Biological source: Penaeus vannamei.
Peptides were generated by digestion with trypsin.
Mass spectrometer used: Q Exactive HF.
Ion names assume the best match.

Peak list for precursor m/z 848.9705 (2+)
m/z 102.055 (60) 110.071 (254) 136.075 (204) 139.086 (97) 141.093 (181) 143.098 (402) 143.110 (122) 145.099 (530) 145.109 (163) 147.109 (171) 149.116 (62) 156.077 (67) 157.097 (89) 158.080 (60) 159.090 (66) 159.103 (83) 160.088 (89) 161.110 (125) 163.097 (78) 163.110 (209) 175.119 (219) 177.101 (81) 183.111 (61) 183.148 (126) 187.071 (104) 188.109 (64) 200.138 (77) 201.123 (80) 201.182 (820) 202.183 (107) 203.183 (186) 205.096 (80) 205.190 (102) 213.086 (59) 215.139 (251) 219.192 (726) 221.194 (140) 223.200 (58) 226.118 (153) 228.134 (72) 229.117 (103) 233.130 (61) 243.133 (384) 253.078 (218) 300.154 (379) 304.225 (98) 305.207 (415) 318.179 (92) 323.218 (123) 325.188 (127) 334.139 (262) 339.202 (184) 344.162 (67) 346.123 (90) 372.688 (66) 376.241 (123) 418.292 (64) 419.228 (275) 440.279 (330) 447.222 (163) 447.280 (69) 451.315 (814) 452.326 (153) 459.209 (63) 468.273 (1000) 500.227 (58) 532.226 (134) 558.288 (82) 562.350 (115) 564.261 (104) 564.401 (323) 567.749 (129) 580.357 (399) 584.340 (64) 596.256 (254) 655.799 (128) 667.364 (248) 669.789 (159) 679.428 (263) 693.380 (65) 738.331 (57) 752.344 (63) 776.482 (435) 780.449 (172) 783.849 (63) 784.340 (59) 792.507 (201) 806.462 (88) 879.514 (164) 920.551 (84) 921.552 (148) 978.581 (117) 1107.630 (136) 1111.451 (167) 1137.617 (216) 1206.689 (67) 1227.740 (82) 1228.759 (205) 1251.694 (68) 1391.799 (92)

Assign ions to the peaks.
  451.315 y1
  580.357 y2
  679.428 y3
  792.507 y4
  921.552 y5
  1137.617 y7
  243.133 b2
  300.154 b3
  447.222 b4
  562.350 y2-H2O
  215.139 a2
  419.228 a4
  102.055 immonium E

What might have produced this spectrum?
IEGFLSEELVEK[iTRAQ8plex], 99%